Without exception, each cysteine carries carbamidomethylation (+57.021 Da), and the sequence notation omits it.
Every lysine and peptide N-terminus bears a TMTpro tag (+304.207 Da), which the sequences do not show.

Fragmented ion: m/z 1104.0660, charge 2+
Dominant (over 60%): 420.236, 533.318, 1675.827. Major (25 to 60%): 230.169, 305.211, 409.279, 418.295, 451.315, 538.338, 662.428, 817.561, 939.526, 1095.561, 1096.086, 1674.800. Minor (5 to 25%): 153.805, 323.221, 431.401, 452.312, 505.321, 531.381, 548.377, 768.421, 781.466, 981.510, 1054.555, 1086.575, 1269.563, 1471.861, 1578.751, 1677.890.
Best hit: DIPNMFMDSAGSVSK (strong)
Modified residues: only the fixed ones | Formula: C83[13C]14H157N19[15N]4O30S2 | Calculated mass: 2206.1259 Da | Precursor mass error: -3.8 ppm | Share of listed intensity explained: 48% | Cleavages seen: 7 of 14 | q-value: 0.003 | From protein: Erlin-2 (ERLIN2, O94905) | Protein positions: 300-314 | Taxon: Homo sapiens
Assigned peaks: {"whole tag": 305.211, "b1": 420.236, "y1": 451.315, "a2": 505.321, "b2": 533.318, "y2": 538.338, "y5": 781.466, "y7": 939.526, "y8": 1054.555, "prec-NH3++": 1095.561, "y13": 1674.800}

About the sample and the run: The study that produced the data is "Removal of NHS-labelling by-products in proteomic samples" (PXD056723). Organisms in this study: Homo sapiens and Bos taurus. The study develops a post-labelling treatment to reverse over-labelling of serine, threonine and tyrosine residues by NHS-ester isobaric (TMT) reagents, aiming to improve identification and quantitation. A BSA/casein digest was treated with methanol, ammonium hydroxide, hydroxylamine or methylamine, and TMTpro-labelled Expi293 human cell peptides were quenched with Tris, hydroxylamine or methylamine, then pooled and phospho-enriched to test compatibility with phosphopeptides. Sample details: strain: Expi293; material: cell line tryptic peptides; treatment: Tris quench. Peptides were produced with trypsin as the protease. Instrument: Orbitrap Ascend, HCD.